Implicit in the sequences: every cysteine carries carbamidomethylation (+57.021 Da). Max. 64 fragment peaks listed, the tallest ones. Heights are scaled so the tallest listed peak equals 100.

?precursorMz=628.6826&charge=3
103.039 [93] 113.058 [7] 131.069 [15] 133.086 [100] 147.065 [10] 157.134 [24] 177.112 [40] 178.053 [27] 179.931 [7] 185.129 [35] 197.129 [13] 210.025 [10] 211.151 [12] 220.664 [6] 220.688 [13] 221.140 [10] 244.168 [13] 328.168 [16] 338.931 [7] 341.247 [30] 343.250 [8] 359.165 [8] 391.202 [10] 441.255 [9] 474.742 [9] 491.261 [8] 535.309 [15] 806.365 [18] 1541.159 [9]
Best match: ALLPVMLLGAVSAEQM(ox)PK
Probability correct: 0.60
Peaks accounted for: 244.168 y2 +PK, 391.202 y3 +M(ox), 806.365 y7, 185.129 b2 +AL, 157.134 a2

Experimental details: The sample was digested using trypsin. Mass spectrometer: Orbitrap Fusion. The software merged each recognised isotope cluster into one peak at charge 1.